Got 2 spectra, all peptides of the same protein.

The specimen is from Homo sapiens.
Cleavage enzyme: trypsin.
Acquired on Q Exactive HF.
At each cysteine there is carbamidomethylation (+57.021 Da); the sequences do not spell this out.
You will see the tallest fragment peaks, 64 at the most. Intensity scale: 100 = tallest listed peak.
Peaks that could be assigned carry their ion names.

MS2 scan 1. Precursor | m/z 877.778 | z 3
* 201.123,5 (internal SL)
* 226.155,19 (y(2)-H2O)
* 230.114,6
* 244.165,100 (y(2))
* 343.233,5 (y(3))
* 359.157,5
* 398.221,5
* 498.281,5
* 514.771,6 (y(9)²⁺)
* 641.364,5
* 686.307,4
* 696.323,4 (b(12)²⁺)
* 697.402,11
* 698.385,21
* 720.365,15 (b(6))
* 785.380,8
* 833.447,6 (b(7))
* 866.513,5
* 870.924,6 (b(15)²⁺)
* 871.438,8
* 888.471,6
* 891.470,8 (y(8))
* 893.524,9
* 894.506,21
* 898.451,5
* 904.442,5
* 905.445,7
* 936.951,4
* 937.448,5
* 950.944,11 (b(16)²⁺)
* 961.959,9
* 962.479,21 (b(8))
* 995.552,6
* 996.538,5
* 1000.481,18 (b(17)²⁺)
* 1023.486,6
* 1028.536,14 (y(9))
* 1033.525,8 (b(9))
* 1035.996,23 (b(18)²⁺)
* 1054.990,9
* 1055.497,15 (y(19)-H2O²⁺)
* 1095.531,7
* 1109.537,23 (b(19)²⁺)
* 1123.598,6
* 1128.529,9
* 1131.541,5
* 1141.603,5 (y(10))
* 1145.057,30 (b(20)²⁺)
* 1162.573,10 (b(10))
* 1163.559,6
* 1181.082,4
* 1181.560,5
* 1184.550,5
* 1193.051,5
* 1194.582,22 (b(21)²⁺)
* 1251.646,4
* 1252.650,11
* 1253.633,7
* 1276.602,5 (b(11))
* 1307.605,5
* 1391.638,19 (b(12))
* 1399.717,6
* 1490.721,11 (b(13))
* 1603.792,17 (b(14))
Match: RSLFTDLEAENDVLHCVAFAVPK (0.99)

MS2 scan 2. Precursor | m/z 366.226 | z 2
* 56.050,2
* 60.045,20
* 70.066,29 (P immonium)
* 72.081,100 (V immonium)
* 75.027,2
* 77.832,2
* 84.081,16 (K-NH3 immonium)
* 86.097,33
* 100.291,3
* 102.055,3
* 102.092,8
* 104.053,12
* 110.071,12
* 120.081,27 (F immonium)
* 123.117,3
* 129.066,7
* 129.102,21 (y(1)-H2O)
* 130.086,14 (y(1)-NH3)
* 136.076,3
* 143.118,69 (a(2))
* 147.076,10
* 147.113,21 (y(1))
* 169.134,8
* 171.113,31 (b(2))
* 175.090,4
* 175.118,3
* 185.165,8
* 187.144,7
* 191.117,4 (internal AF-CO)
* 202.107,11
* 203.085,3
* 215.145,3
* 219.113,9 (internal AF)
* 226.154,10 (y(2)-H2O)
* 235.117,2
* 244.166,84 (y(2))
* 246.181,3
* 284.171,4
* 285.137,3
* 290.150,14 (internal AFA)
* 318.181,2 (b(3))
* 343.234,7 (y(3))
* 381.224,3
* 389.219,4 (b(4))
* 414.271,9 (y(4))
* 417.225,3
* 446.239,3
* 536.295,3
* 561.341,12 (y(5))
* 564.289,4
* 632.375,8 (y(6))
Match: VAFAVPK (0.99)

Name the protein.
Alpha-2-macroglobulin (A2M, P01023).

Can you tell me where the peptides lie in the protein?
RSLFTDLEAENDVLHCVAFAVPK (71-93), VAFAVPK (87-93).

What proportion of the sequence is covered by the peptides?
2% coverage, from 23 of 1474 residues.